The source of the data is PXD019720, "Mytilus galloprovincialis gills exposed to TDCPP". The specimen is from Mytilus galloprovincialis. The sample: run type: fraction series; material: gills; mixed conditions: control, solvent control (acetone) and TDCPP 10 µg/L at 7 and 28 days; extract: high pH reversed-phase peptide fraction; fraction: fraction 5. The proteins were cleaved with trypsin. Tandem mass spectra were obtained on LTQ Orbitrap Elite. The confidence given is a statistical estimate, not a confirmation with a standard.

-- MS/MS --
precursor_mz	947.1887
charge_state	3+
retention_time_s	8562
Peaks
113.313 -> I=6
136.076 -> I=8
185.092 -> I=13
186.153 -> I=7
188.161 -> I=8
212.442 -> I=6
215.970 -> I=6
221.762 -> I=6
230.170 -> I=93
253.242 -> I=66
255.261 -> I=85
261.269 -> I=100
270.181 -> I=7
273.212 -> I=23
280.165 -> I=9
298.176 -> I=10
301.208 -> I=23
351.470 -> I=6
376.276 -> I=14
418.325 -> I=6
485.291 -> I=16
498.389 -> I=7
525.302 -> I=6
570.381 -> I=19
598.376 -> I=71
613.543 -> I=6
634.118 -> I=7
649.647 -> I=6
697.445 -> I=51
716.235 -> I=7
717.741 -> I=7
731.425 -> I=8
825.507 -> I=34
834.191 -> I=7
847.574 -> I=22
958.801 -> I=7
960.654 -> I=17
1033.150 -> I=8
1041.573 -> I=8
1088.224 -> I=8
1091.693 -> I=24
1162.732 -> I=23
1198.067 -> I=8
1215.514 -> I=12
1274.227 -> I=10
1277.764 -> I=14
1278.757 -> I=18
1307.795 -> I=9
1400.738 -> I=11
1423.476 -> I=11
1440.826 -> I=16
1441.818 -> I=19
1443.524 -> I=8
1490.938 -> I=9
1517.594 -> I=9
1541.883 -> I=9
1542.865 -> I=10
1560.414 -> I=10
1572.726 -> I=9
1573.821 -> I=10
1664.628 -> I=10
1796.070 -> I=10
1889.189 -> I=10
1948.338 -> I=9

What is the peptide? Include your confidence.
* [TMT6plex]-APSIVQSEEGATYDAMLNK[TMT6plex]K[TMT6plex] [high]

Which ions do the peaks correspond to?
136.076: Imm-Y | 230.170: whole tag | 273.212: a1 | 280.165: int PSI-H2O | 298.176: int PSI | 301.208: b1 | 376.276: y1 | 485.291: b3 | 525.302: int PSIVQ | 570.381: a4 | 598.376: b4 | 697.445: b5 | 825.507: b6 | 847.574: y3 | 960.654: y4 | 1041.573: b8 | 1091.693: y5 | 1162.732: y6 | 1277.764: y7 | 1278.757: y7 13C | 1440.826: y8 | 1441.818: y8 13C | 1541.883: y9

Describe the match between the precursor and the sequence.
Calculated m/z: 947.1875; error: +1.3 ppm.

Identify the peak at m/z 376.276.
The ion at m/z 376.276 is y1, corresponding to the last residue (K), charge 1+.

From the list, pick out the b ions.
b1, b3, b4, b5, b6 and b8.

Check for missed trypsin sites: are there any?
Yes, 1; the enzyme did not cut after K19.